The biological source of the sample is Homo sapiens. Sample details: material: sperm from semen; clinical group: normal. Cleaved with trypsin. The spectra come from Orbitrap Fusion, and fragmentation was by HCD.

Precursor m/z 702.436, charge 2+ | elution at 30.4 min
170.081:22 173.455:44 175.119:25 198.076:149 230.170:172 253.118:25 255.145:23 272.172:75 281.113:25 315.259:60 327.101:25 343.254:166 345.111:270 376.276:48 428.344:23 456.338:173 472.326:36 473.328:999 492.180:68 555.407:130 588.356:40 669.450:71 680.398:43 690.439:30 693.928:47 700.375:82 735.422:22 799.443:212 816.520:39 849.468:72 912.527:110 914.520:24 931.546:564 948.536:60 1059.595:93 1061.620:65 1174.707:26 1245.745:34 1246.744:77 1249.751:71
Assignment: [+229.1629]-LLVNFDPK[+229.1629]
Reliability: 0.99
Mods: a TMT 6/10/11-plex tag on the N-terminus and a TMT 6/10/11-plex tag on K8; Theoretical neutral mass: 1402.8590 Da; Intensity explained: 64%; Bond coverage: 7 of 7; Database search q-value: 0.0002; Precursor neutral mass: 1402.857 Da
Peaks accounted for:
230.17: tag ion
315.26: a1
343.25: b1
376.28: y1
428.34: a2
456.34: b2
473.33: y2
555.41: b3
588.36: y3
669.45: b4
693.93: prec-17^2+
735.42: y4
816.52: b5
849.47: y5
914.52: b6-17
931.55: b6
948.54: y6
1061.62: y7